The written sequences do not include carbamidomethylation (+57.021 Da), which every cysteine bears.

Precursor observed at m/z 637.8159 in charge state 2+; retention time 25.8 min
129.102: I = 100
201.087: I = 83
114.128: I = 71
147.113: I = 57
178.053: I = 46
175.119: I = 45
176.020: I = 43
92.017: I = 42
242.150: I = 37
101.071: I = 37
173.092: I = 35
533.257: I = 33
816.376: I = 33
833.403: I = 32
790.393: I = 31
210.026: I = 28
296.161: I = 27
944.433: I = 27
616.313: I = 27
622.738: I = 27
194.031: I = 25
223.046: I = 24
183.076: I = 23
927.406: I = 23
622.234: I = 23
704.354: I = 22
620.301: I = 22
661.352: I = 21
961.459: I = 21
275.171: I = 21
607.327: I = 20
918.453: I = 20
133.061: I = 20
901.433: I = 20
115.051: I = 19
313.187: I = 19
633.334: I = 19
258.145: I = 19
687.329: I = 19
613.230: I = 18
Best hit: EALQEK(+43.01)EEQK (high, 90%)
Modified residues: carbamylation on K6
Molecular formula: C52H87N15O22
Theoretical neutral mass: 1273.6150 Da
Precursor mass error: +1.8 ppm
Matched intensity: 48%
Cleavages seen: 7 of 9
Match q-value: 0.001
Protein: Splicing factor 3B subunit 2 (SF3B2, Q13435)
Protein positions: 538-547
Protein's organism: Homo sapiens
Neutral mass: 1273.617 Da
Residues the ladder does not order: E1-A2
Peak identities:
| m/z | ion |
|---|---|
| 147.11 | y1+ |
| 275.17 | y2+ |
| 533.26 | y4+ |
| 704.35 | y5+ |
| 833.40 | y6+ |
| 961.46 | y7+ |
| 201.09 | b2+ |
| 129.10 | y1-H2O+ |
| 258.15 | y2-NH3+ |
| 687.33 | y5-NH3+ |
| 816.38 | y6-NH3+ |
| 944.43 | y7-NH3+ |
| 183.08 | b2-H2O+ |
| 296.16 | b3-H2O+ |
| 173.09 | a2+ |
| 313.19 | int ALQ |
| 101.07 | imm Q |

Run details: Sampled organism(s): Homo sapiens. The proteins underwent trypsin digestion. How were the spectra acquired? On Q Exactive HF, using HCD.